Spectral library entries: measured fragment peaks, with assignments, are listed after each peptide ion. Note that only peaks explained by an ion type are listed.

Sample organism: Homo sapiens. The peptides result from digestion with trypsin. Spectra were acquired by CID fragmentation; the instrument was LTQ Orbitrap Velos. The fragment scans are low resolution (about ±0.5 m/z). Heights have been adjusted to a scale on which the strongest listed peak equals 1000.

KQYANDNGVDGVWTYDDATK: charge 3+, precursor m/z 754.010
[
Mz 500.34 Int 363 = y8^2
Mz 549.40 Int 115 = y5
Mz 553.50 Int 79 = b10^2
Mz 581.94 Int 147 = b11^2
Mz 622.55 Int 603 = b12-H2O^2
Mz 631.46 Int 751 = b12^2
Mz 712.32 Int 431 = y6
Mz 713.37 Int 186 = y6 isotope
Mz 724.56 Int 586 = b13^2
Mz 775.23 Int 163 = b14^2
Mz 813.43 Int 548 = y7
Mz 814.36 Int 255 = y7 isotope
Mz 981.51 Int 165 = y8-H2O
Mz 990.45 Int 78 = b9
Mz 999.44 Int 1000 = y8
Mz 1000.43 Int 615 = y8 isotope
Mz 1007.21 Int 81 = b18^2
Mz 1057.77 Int 162 = b19^2 or y19-H2O^2
Mz 1261.45 Int 222 = b12
Mz 1262.55 Int 121 = b12 isotope
]
Match confidence: 0.99